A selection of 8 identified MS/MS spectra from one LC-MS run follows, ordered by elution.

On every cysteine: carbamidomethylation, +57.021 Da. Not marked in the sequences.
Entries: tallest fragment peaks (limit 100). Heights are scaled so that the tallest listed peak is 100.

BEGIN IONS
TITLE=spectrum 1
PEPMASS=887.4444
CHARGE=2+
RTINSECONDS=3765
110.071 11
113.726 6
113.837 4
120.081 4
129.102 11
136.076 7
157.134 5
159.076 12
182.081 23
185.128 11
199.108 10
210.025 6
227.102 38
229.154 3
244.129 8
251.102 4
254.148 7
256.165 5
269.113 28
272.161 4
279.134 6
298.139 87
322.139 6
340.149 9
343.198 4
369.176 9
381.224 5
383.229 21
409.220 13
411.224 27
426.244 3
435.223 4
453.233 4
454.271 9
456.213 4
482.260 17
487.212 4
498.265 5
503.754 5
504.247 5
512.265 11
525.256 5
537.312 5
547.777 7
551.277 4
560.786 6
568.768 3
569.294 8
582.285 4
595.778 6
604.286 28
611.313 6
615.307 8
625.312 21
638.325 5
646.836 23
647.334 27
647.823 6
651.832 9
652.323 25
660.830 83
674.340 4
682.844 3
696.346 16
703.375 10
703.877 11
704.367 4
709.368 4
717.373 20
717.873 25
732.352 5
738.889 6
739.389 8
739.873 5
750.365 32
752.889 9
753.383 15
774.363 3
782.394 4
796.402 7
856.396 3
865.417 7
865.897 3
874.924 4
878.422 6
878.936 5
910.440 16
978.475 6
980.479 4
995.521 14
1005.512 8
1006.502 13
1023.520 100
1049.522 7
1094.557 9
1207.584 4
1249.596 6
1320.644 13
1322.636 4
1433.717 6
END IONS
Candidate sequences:
  ASIHKDSGNIPEAIASY picked at isotope +1, probability 99%
Mods: none | Protein: UDP-N-acetylglucosamine--peptide N-acetylglucosaminyltransferase 110 kDa subunit (OGT, O15294)
Peak assignments:
- y1, 182.081
- y2, 269.113
- y3, 340.149
- y4, 453.233
- y7, 750.365
- y13++, 682.844
- b2, 159.076
- b3, 272.161
- b4, 409.220
- b5, 537.312
- b8, 796.402
- b9, 910.440
- b10, 1023.520
- b10++, 512.265
- b11++, 560.786
- b12, 1249.596
- b12++, 625.312
- b13, 1320.644
- b13++, 660.830
- b14, 1433.717
- b14++, 717.373
- b15++, 752.889
- y2-H2O, 251.102
- y3-H2O, 322.139
- y4-H2O, 435.223
- y7-H2O, 732.352
- b3-H2O, 254.148
- b10-H2O, 1005.512
- b10-NH3, 1006.502
- b10-NH3++, 503.754
- b13-H2O++, 651.832
- b13-NH3++, 652.323
- a4, 381.224
- a10, 995.521
- precursor-NH3++, 878.422
- internal AI-CO, 157.134
- internal AI, 185.128
- internal PE-CO, 199.108
- internal PE, 227.102
- internal KD, 244.129
- internal AIA, 256.165
- internal PEA, 298.139
- internal AIAS, 343.198
- internal IPEA, 411.224
- internal PEAIA, 482.260
- internal PEAIAS, 569.294
- imm. H, 110.071
- imm. Y, 136.076
- b14++ isotope, 717.873

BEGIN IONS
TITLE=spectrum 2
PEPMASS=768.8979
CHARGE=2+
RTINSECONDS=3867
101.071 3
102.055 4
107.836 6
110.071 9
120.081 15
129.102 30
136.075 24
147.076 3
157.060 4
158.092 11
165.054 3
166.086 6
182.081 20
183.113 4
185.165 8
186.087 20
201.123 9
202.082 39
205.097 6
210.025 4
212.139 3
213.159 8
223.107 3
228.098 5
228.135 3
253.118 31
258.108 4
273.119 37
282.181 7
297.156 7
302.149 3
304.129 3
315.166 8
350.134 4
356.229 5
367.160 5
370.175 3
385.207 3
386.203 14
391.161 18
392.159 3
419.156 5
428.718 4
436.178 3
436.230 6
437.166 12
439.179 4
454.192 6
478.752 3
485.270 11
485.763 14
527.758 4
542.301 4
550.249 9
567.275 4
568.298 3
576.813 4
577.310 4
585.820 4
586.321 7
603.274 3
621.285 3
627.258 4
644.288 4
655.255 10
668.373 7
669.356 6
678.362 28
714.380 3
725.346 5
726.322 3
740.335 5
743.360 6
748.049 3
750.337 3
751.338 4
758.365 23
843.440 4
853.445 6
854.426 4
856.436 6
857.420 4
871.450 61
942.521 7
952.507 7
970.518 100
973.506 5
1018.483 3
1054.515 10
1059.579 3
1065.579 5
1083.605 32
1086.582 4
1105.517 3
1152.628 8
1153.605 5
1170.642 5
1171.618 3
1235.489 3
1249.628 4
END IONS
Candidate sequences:
  KVQETGDIVISNAY, probability 99%
Mods: none | Protein: Peroxisomal multifunctional enzyme type 2 (HSD17B4, P51659)
Peak assignments:
- y1, 182.081
- y2, 253.118
- y3, 367.160
- y4, 454.192
- y5, 567.275
- b3, 356.229
- b4, 485.270
- b5, 586.321
- b7, 758.365
- b8, 871.450
- b8++, 436.230
- b9, 970.518
- b9++, 485.763
- b10, 1083.605
- b10++, 542.301
- b11, 1170.642
- b11++, 585.820
- b13++, 678.362
- y3-NH3, 350.134
- y4-H2O, 436.178
- y4-NH3, 437.166
- y5-NH3, 550.249
- b8-H2O, 853.445
- b8-NH3, 854.426
- b9-H2O, 952.507
- b11-H2O, 1152.628
- b11-NH3, 1153.605
- b11-H2O++, 576.813
- b11-NH3++, 577.310
- b13-H2O++, 669.356
- a9, 942.521
- internal NA-CO, 158.092
- internal IS-H2O, 183.113
- internal IV-CO, 185.165
- internal NA, 186.087
- internal IS, 201.123
- internal SN, 202.082
- internal IV, 213.159
- internal VQ, 228.135
- internal QE, 258.108
- internal SNA, 273.119
- internal ISN-H2O, 297.156
- internal ISN, 315.166
- internal GDIV, 385.207
- internal ISNA, 386.203
- imm. Q, 101.071
- imm. E, 102.055
- imm. Y, 136.075

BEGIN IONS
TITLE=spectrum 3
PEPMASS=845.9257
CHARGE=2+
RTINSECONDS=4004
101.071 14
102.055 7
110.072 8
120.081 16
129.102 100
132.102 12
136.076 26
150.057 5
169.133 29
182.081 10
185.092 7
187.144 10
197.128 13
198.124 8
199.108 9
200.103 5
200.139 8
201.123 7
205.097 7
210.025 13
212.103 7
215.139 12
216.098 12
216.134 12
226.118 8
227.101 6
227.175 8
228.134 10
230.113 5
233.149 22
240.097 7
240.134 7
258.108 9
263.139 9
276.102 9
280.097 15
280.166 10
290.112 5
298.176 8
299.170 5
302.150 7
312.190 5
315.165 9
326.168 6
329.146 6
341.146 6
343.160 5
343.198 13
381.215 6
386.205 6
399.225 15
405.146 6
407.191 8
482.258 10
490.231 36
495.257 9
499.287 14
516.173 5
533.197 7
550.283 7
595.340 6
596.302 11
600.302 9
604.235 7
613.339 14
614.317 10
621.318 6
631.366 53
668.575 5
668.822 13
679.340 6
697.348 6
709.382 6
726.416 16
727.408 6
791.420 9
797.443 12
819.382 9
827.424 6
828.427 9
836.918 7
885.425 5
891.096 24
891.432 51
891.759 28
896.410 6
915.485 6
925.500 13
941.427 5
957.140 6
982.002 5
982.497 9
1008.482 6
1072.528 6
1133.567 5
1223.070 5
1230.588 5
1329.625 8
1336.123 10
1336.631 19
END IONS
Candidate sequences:
  AKDALNLAQM[+15.9949]QEQTL picked at isotope +1, probability 99%
Mods: oxidation on M10 | Protein: ATPase family AAA domain-containing protein 3A (ATAD3A, Q9NVI7)
Peak assignments:
- y1, 132.102
- y2, 233.149
- b2, 200.139
- b3, 315.165
- b4, 386.205
- b5, 499.287
- b6, 613.339
- b7, 726.416
- b8, 797.443
- b8++, 399.225
- b9, 925.500
- b10, 1072.528
- b12, 1329.625
- y2-H2O, 215.139
- y3-H2O, 343.198
- y5-H2O, 600.302
- b5-NH3, 482.258
- b6-NH3, 596.302
- b7-NH3, 709.382
- precursor-NH3++, 836.918
- imm. Q, 101.071
- imm. E, 102.055

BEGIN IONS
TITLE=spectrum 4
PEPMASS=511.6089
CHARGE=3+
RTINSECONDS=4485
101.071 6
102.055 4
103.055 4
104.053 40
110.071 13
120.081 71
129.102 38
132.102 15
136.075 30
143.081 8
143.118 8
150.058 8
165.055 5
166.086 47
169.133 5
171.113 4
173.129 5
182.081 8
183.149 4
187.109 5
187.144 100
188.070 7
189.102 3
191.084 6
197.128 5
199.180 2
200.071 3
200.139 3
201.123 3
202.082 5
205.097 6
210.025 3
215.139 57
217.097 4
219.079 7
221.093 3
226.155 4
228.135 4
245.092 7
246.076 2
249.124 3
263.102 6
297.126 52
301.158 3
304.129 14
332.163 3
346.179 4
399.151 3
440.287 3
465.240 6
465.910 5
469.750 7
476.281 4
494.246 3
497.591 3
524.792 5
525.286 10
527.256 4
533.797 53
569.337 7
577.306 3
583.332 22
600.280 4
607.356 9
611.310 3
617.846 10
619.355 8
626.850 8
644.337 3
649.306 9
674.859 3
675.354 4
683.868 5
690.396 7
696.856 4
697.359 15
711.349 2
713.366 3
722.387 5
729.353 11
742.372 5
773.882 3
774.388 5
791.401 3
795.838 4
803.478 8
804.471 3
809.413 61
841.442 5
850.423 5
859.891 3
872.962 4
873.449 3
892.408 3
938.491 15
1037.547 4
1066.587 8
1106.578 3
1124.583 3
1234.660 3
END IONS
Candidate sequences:
  KPVIRDELDVSNF picked at isotope +1, probability 99%
Mods: none | Protein: Ribosomal protein S6 kinase alpha-5 (RPS6KA5, O75582)
Peak assignments:
- y1, 166.086
- b2, 226.155
- b8++, 476.281
- b9, 1066.587
- b9++, 533.797
- b10++, 583.332
- b11++, 626.850
- b12++, 683.868
- y2-NH3, 263.102
- b9-H2O++, 524.792
- b9-NH3++, 525.286
- b11-H2O++, 617.846
- b12-H2O++, 674.859
- b12-NH3++, 675.354
- imm. E, 102.055
- imm. F, 120.081

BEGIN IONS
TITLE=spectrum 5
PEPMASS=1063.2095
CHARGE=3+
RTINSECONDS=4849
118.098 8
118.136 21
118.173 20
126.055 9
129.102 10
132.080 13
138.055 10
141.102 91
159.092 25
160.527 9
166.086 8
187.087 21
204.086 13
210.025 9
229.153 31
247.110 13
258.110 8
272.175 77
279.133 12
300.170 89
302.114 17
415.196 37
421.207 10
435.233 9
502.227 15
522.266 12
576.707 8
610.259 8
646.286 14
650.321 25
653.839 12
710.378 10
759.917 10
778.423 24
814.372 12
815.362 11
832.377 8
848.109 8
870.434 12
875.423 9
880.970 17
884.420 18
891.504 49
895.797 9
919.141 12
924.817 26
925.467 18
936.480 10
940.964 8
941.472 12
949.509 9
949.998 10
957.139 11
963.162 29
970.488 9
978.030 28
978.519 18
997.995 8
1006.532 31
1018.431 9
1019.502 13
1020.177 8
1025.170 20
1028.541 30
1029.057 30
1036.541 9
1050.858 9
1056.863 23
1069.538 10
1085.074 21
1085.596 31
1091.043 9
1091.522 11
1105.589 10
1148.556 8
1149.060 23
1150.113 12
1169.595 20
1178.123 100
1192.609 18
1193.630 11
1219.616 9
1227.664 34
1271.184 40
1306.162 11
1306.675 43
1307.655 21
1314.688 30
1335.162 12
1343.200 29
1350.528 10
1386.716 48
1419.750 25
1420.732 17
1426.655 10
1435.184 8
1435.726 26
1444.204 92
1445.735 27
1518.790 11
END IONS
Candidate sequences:
  LWDSGSSVGEITGHNKVINSVDIKQSRPY picked at isotope +1, probability 99%
Mods: none | Protein: WD repeat-containing protein 1 (WDR1, O75083)
Peak assignments:
- y2, 279.133
- y3, 435.233
- y4, 522.266
- y5, 650.321
- y6, 778.423
- y7, 891.504
- y8, 1006.532
- y9, 1105.589
- y10, 1192.609
- y11, 1306.675
- y11++, 653.839
- y12, 1419.750
- y12++, 710.378
- y13++, 759.917
- y15++, 880.970
- y16++, 949.509
- y17++, 978.030
- y18++, 1028.541
- y19++, 1085.074
- y21++, 1178.123
- y22++, 1227.664
- y23++, 1271.184
- y24++, 1314.688
- y25++, 1343.200
- y26++, 1386.716
- y27++, 1444.204
- b2, 300.170
- b3, 415.196
- b4, 502.227
- b6, 646.286
- b8, 832.377
- b10, 1018.431
- b14, 1426.655
- b17++, 884.420
- b18++, 940.964
- b19++, 997.995
- b21++, 1091.043
- b22++, 1148.556
- y21-NH3++, 1169.595
- y24-NH3++, 1306.162
- y27-NH3++, 1435.726
- b8-H2O, 814.372
- b17-H2O++, 875.423
- b27-H2O++, 1445.735
- a2, 272.175
- precursor-H2O+++, 1056.863
- internal WD, 302.114
- imm. W, 159.092
- b18++ isotope, 941.472
- b22++ isotope, 1149.060

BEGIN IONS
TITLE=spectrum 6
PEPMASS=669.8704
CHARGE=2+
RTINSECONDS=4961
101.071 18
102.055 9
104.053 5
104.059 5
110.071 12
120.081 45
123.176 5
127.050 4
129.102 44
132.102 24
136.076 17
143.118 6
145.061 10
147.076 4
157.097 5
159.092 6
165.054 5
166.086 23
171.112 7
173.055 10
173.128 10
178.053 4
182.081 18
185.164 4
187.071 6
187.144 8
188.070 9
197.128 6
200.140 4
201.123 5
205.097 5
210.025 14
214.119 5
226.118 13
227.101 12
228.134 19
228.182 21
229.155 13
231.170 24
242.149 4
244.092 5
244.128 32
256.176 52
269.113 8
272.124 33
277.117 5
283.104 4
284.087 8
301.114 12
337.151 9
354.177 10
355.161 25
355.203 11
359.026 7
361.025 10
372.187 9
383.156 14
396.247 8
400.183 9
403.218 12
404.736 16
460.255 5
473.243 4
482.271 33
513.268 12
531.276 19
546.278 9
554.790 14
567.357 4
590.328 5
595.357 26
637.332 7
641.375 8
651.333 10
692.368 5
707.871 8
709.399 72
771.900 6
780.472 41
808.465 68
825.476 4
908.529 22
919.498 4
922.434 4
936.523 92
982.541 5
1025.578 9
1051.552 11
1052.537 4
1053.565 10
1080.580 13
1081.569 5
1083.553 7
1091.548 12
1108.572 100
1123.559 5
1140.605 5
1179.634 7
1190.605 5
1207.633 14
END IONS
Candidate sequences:
  RVPELNVQN[+0.9840]GVL, probability 98%
Mods: deamidation on N9 | Protein: Splicing factor 3B subunit 1 (SF3B1, O75533)
Peak assignments:
- y1, 132.102
- y2, 231.170
- y4, 403.218
- y5, 531.276
- b2, 256.176
- b4, 482.271
- b5, 595.357
- b6, 709.399
- b6++, 355.203
- b7, 808.465
- b7++, 404.736
- b8, 936.523
- b9, 1051.552
- b10, 1108.572
- b10++, 554.790
- b11, 1207.633
- b6-NH3, 692.368
- b8-NH3, 919.498
- b8-NH3++, 460.255
- b10-NH3, 1091.548
- b10-NH3++, 546.278
- b11-NH3, 1190.605
- a2, 228.182
- a5, 567.357
- a7, 780.472
- a8, 908.529
- a10, 1080.580
- internal GV-CO, 129.102
- internal N[+0.9840]G-CO, 145.061
- internal GV, 157.097
- internal N[+0.9840]G, 173.055
- internal VP, 197.128
- internal LN-CO, 200.140
- internal NV, 214.119
- internal PE, 227.101
- internal LN, 228.134
- internal QN[+0.9840], 244.092
- internal N[+0.9840]GV, 272.124
- internal QN[+0.9840]G, 301.114
- internal VQN[+0.9840]G, 400.183
- imm. Q, 101.071
- imm. E, 102.055

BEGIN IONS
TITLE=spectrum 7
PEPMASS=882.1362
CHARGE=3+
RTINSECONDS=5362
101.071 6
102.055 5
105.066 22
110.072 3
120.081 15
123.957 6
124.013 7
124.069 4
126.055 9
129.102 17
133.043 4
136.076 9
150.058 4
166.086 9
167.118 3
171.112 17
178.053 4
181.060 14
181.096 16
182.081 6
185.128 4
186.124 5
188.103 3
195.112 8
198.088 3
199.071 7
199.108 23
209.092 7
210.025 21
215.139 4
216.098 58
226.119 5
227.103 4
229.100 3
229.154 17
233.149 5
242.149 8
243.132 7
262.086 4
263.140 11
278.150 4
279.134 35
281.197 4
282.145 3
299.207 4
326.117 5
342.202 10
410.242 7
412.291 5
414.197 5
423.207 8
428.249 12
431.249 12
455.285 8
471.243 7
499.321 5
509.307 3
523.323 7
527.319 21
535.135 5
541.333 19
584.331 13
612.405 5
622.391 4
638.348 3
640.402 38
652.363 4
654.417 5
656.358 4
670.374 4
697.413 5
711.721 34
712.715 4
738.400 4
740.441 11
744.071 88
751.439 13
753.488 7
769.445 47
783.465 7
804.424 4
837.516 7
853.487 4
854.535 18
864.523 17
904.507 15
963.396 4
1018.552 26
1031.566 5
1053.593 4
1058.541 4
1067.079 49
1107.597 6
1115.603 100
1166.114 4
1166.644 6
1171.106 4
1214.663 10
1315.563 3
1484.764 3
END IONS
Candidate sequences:
  SQPTPPPMPILSQSEAKNPRINQL picked at isotope +1, probability 90%
Mods: none | Protein: Microtubule-actin cross-linking factor 1, isoforms 6/7 (MACF1, O94854)
Peak assignments:
- y6, 740.441
- y9++, 527.319
- y13, 1484.764
- y16++, 904.507
- y18++, 1018.552
- y19++, 1067.079
- y20++, 1115.603
- y21++, 1166.114
- y22++, 1214.663
- b2, 216.098
- b4, 414.197
- y2-H2O, 242.149
- y2-NH3, 243.132
- b2-H2O, 198.088
- b2-NH3, 199.071
- a2, 188.103
- internal PPPM, 423.207
- imm. Q, 101.071
- imm. E, 102.055

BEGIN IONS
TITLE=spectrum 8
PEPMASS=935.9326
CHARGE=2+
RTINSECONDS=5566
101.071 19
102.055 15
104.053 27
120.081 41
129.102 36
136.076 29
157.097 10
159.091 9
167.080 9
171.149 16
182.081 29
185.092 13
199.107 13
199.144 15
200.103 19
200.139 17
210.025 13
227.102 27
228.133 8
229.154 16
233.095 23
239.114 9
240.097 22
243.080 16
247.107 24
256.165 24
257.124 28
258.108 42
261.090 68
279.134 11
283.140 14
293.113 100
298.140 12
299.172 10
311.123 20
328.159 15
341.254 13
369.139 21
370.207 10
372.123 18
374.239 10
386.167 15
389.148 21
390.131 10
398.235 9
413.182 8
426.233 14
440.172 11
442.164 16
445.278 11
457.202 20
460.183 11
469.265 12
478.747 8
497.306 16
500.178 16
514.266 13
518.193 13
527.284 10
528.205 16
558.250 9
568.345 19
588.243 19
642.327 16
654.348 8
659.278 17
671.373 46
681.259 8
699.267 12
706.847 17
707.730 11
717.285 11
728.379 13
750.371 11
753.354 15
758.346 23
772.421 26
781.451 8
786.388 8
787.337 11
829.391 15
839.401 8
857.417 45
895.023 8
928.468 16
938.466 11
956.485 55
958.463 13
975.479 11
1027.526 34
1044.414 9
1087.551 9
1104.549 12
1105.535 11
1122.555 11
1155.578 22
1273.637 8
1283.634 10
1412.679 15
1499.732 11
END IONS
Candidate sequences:
  VVGLGAACEVAQQEM[+15.9949]EY picked at isotope +1, probability 90%
Mods: oxidation on M15 | Protein: Cysteine desulfurase (NFS1, Q9Y697)
Peak assignments:
- y1, 182.081
- y2, 311.123
- b2, 199.144
- b3, 256.165
- b6, 497.306
- b7, 568.345
- b8, 728.379
- b9, 857.417
- b10, 956.485
- b11, 1027.526
- b12, 1155.578
- b13, 1283.634
- b14, 1412.679
- y2-H2O, 293.113
- b9-H2O, 839.401
- b10-H2O, 938.466
- a2, 171.149
- internal GAA, 200.103
- internal GLG, 228.133
- internal VAQ, 299.172
- internal AQQ, 328.159
- internal QQE, 386.167
- internal CEV, 389.148
- internal AQQE, 457.202
- internal ACEV, 460.183
- imm. Q, 101.071
- imm. E, 102.055
- imm. M, 104.053
- imm. Y, 136.076

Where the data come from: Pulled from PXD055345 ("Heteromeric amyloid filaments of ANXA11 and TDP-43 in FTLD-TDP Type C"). The specimen is from Homo sapiens. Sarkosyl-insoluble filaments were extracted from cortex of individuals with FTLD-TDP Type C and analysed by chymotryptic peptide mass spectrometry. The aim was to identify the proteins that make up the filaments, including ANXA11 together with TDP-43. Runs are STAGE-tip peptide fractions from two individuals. Sarkosyl-insoluble filaments, HFIP disassembly, urea, reduction/alkylation, chymotrypsin digestion, STAGE-tip fractionation (5-60% MeCN), nanoLC C18, Q Exactive Plus, DDA top15. Conditions of this sample: material: prefrontal cortex, sarkosyl-insoluble filament extract; clinical group: FTLD-TDP type C; extract: sarkosyl-insoluble, chymotrypsin digest; fraction: 2. The digesting enzyme was chymotrypsin. Spectra from Q Exactive Plus, fragmentation method HCD.